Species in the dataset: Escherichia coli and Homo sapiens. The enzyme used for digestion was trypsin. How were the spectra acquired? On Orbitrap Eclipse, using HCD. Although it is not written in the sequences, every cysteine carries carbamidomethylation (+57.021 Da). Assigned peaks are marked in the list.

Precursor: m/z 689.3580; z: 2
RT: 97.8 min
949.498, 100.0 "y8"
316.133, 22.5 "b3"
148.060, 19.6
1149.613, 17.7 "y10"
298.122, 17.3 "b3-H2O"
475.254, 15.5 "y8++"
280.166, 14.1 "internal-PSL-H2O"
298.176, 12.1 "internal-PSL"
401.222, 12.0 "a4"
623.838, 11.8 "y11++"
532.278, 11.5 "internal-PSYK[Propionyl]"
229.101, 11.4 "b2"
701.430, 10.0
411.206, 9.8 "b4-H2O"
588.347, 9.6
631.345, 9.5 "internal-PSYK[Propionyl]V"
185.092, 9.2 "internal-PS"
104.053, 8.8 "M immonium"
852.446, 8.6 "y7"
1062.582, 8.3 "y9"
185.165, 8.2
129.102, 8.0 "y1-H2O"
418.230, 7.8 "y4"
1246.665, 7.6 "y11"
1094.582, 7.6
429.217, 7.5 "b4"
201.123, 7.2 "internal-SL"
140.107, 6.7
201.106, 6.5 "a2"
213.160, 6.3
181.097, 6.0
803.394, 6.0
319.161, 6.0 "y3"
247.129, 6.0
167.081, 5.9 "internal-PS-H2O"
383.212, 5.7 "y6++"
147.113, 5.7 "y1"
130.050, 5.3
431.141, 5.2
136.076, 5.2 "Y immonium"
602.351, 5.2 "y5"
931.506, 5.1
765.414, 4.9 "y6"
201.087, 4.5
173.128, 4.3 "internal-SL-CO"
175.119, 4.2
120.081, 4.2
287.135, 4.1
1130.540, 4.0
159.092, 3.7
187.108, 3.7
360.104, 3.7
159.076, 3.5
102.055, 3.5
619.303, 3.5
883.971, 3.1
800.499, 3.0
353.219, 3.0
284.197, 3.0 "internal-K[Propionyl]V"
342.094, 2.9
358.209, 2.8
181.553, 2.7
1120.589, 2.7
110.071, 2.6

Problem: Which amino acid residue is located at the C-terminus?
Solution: K, lysine.

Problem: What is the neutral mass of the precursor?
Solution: 1376.701 Da, obtained as 2 × (m/z − 1.00728).

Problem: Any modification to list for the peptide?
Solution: Yep: propionylation on K8.

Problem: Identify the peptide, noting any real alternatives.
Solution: {"MPSLPSYK[Propionyl]VGDK": 0.90}

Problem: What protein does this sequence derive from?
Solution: Transketolase (TKT, P29401, Homo sapiens), residues 303 to 314.